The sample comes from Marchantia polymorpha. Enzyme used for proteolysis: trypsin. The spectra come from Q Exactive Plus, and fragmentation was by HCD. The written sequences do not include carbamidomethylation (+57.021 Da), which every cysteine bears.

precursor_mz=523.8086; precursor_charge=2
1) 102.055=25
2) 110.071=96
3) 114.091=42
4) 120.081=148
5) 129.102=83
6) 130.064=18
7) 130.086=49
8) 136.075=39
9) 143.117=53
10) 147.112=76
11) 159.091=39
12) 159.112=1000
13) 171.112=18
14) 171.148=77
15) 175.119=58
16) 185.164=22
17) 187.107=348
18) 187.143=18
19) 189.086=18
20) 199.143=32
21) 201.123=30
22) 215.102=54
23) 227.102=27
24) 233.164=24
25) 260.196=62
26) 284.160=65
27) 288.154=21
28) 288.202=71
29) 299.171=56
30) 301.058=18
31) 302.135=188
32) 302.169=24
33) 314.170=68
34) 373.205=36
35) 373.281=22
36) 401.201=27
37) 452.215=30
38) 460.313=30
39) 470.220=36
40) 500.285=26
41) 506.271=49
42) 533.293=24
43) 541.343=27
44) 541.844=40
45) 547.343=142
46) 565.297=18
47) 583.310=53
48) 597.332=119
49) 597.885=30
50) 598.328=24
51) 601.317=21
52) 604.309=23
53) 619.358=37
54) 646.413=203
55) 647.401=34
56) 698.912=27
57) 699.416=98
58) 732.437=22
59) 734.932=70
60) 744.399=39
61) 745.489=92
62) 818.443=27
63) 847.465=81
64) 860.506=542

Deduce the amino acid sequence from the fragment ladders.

The precursor is at m/z 523.8086, its charge is 2+, and its neutral mass is 1045.603 Da.

Stepping through the y ions from the C-terminus, beginning from water plus a proton (19.018):
y1 147.112: +128.094 = K
y2 260.196: +113.084 = L/I
y3 373.281: +113.085 = L/I
y4 460.313: +87.032 = S
y5 547.343: +87.030 = S
y6 646.413: +99.070 = V
y7 745.489: +99.076 = V
y8 860.506: +115.017 = D
Taking the last y ion from MH+ leaves 186.10 = a gap consistent with S + V

For the b series, read from the N-terminus and start from a proton (1.007):
b2 187.107: +186.100 = a gap consistent with S + V
b3 302.135: +115.028 = D
b4 401.201: +99.066 = V

These steps get as far as [186.100 Da]DVVSSLLK, leaving the gaps open. Read L as L or I.

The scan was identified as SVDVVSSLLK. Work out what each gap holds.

SV weighs 186.100, for the gap of 186.100.
Total: 1045.602 Da calculated, 1045.603 Da from the precursor.

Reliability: near certain
Ions assigned: 129.10 -> y1-H2O | 130.09 -> y1-NH3 | 147.11 -> y1 | 159.11 -> a2 | 187.11 -> b2 | 201.12 -> int SL | 215.10 -> int VD | 260.20 -> y2 | 288.15 -> int SSL | 302.14 -> b3 | 373.21 -> a4 | 373.28 -> y3 | 401.20 -> b4 | 460.31 -> y4 | 547.34 -> y5 | 646.41 -> y6 | 745.49 -> y7 | 860.51 -> y8
Probably co-isolated: VVDLLAPYR, charge 2, m/z 523.31; its peaks: 175.12 -> y1 | 199.14 -> b2 | 314.17 -> b3 | 506.27 -> y4 | 619.36 -> y5 | 732.44 -> y6 | 847.47 -> y7